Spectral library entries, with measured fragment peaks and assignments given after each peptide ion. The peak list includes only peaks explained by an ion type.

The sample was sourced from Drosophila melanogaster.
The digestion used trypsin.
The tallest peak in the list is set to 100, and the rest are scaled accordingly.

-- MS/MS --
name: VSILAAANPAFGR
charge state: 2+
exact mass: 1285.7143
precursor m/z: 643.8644
mz  I(rel) (%)  ion
120.081  30  imm F
157.134  8  int. LA-CO
169.098  7  b2-H2O
173.129  8  int. SI-CO
175.119  24  y1
183.113  9  int. SI-H2O
185.129  12  int. LA
187.108  13  b2
199.181  19  int. IL-CO
201.124  21  int. SI
227.176  22  int. IL
232.142  15  y2
282.183  38  b3-H2O
300.193  8  b3
314.209  7  int. SIL
547.301  36  y5
661.344  27  y6
732.381  37  y7
803.420  68  y8
874.456  100  y9
987.542  46  y10
Probability: 0.99

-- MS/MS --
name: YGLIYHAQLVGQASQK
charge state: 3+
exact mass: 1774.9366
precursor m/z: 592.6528
mz  I(rel) (%)  ion
110.071  15  imm H
129.102  28  y1-H2O
130.086  10  y1-NH3
136.076  100  imm Y
147.113  26  y1
185.165  19  int. LV-CO
193.098  14  a2
213.160  20  int. LV
221.092  25  b2
284.199  11  int. GLI
301.131  12  int. YH
334.177  9  b3
414.213  10  int. IYH
433.243  9  y4
583.818  14  y11++
618.324  37  y6
665.355  10  y12++
717.395  15  y7
721.890  9  y13++
806.951  15  y15++
830.474  9  y8
946.484  13  b8
958.534  9  y9
1029.574  13  y10
Probability: 0.98

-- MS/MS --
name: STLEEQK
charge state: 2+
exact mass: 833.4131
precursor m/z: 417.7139
mz  I(rel) (%)  ion
129.102  100  y1-H2O
130.086  52  y1-NH3
147.113  66  y1
161.092  43  a2
171.077  44  b2-H2O
189.088  56  b2
258.147  43  y2-NH3
386.205  35  y3-H2O
533.261  41  y4
646.347  38  y5
Probability: 0.85